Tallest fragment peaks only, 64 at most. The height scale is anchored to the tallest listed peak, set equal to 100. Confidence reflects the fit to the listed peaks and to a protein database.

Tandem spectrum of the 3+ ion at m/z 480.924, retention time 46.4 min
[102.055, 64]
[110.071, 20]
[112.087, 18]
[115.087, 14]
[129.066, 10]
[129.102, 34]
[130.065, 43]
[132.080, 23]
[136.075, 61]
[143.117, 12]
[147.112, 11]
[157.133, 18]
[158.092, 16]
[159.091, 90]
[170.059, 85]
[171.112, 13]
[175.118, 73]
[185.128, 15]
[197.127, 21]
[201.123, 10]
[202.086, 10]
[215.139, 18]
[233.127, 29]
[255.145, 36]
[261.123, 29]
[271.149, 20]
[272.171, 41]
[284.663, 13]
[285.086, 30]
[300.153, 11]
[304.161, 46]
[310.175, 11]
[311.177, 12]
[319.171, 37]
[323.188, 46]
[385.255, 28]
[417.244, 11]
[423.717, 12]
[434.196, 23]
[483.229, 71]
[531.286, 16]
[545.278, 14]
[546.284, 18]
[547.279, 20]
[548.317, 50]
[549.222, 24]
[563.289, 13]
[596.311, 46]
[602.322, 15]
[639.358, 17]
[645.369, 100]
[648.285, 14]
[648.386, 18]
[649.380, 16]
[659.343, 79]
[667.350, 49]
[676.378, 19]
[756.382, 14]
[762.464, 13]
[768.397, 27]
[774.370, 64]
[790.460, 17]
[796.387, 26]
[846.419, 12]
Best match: GGRPDLAEPYLPR - 0.99
Mods: none; Share of listed intensity explained: 43%; Cleavages seen: 9 of 12; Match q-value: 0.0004; Source protein: AB hydrolase-1 domain-containing protein (NITMOv2_3837, A0A0K2GH09); Position in protein: 135-147; Organism: Nitrospira moscoviensis
Peaks accounted for:
[102.055, 64] = Imm-E
[110.071, 20] = ?
[112.087, 18] = Imm-R-NH3
[115.087, 14] = ?
[129.066, 10] = ?
[129.102, 34] = ?
[130.065, 43] = ?
[132.080, 23] = ?
[136.075, 61] = Imm-Y
[143.117, 12] = ?
[147.112, 11] = ?
[157.133, 18] = ?
[158.092, 16] = y1-NH3
[159.091, 90] = ?
[170.059, 85] = ?
[171.112, 13] = ?
[175.118, 73] = y1
[185.128, 15] = ?
[197.127, 21] = ?
[201.123, 10] = ?
[202.086, 10] = ?
[215.139, 18] = ?
[233.127, 29] = ?
[255.145, 36] = y2-NH3
[261.123, 29] = ?
[271.149, 20] = b3
[272.171, 41] = y2
[284.663, 13] = ?
[285.086, 30] = ?
[300.153, 11] = int. DLA
[304.161, 46] = ?
[310.175, 11] = ?
[311.177, 12] = ?
[319.171, 37] = ?
[323.188, 46] = y5++
[385.255, 28] = y3
[417.244, 11] = ?
[423.717, 12] = ?
[434.196, 23] = ?
[483.229, 71] = b5
[531.286, 16] = y4-NH3
[545.278, 14] = ?
[546.284, 18] = ?
[547.279, 20] = ?
[548.317, 50] = y4
[549.222, 24] = ?
[563.289, 13] = ?
[596.311, 46] = b6
[602.322, 15] = ?
[639.358, 17] = a7
[645.369, 100] = y5
[648.285, 14] = ?
[648.386, 18] = ?
[649.380, 16] = ?
[659.343, 79] = ?
[667.350, 49] = b7
[676.378, 19] = ?
[756.382, 14] = ?
[762.464, 13] = ?
[768.397, 27] = a8
[774.370, 64] = ?
[790.460, 17] = ?
[796.387, 26] = b8
[846.419, 12] = ?

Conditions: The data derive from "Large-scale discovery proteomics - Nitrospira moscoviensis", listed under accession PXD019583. The specimen is from Nitrospira moscoviensis. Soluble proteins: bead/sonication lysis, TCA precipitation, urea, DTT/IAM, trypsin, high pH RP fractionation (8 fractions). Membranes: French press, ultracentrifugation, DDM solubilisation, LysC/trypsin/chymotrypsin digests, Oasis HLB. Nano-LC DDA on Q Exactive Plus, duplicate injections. The sample: run type: fraction series; strain: M-1; genome: NZ_CP011801.1; material: cells; medium: NOB mineral salts medium with nitrite; setting: membrane bioreactor, steady state; extract: soluble protein fraction, high pH reversed-phase fractionated; fraction: high pH fraction 3. The peptides result from digestion with trypsin.